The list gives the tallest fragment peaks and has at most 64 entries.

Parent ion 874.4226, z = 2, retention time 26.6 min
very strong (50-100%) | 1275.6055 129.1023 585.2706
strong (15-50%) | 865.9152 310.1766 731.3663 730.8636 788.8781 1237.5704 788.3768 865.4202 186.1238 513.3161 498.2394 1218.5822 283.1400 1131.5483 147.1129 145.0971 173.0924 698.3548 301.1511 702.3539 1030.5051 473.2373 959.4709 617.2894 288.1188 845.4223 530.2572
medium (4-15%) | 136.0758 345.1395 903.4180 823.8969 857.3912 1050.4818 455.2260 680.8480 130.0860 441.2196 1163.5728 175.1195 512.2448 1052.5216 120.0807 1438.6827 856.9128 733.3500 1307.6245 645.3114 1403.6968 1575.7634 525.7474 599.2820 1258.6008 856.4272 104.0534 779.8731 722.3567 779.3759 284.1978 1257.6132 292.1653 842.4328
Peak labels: imm M at 104.0534, imm F at 120.0807, y1-H2O at 129.1023, y1-NH3 at 130.0860, imm Y at 136.0758, a2 at 145.0971, y1 at 147.1129, b2 at 173.0924, internal-GK at 186.1238, b3 at 288.1188, y2-H2O at 292.1653, internal-DGK at 301.1511, y2 at 310.1766, b4 at 345.1395, y3 at 441.2196, b5-H2O at 455.2260, b5 at 473.2373, y4 at 498.2394, b6-H2O at 512.2448, b11(2+) at 525.7474, b6 at 530.2572, y5 at 585.2706, b7-H2O at 599.2820, b7 at 617.2894, b14-H2O(2+) at 645.3114, y6 at 698.3548, y13(2+) at 702.3539, y14-NH3(2+) at 722.3567, y14(2+) at 730.8636, y14(2+)+i at 731.3663, y15-H2O(2+) at 779.3759, y15-H2O(2+)+i at 779.8731, y15(2+) at 788.3768, y15(2+)+i at 788.8781, y16(2+) at 823.8969, y7 at 845.4223, precursor-H2O(2+) at 865.4202, precursor-NH3(2+) at 865.9152, b10 at 903.4180, y8 at 959.4709, y9 at 1030.5051, b11 at 1050.4818, y10 at 1131.5483, b12 at 1163.5728, y11 at 1218.5822, y12 at 1275.6055, b14 at 1307.6245, y13 at 1403.6968, y15 at 1575.7634
Best match: TADGKGSTANFISGMYK (secure)
Formula: C75H118N20O26S | Monoisotopic mass: 1746.8247 Da | Precursor mass error: +3.4 ppm | Bonds covered: 16 of 16 | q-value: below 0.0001 | Species: Cellulophaga lytica | Neutral mass: 1746.831 Da

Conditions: Species listed for the study: Cellulophaga lytica and Pseudosulfitobacter pseudonitzschiae. Conditions of this sample: material: cells from agar colonies; medium: RMAR agar (1.2% agar). The protein sample was treated with trypsin for digestion. Fragmentation: HCD; instrument: Orbitrap Exploris 480.